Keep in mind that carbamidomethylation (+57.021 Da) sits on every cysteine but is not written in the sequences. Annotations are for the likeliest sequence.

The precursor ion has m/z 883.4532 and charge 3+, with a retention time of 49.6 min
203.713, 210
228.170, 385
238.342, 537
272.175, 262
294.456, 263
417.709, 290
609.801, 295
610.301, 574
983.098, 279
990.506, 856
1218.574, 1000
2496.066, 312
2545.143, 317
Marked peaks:
- y9, 990.506
- y11 +PM, 1218.574
- y11^2, 609.801
- b2 +VK, 228.170
Peptide: VKTPTLIVYGDQDPMGSSSFQHLK
Confidence: tentative
Neutral mass: 2647.338 Da

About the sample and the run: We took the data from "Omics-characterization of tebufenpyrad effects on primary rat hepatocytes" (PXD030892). Origin (species): Rattus norvegicus. Sample conditions: treatment: vehicle (DMSO); dose: 0 µM (1% DMSO); time: 24 h. Cleavage enzyme: trypsin. These spectra were measured on Q Exactive.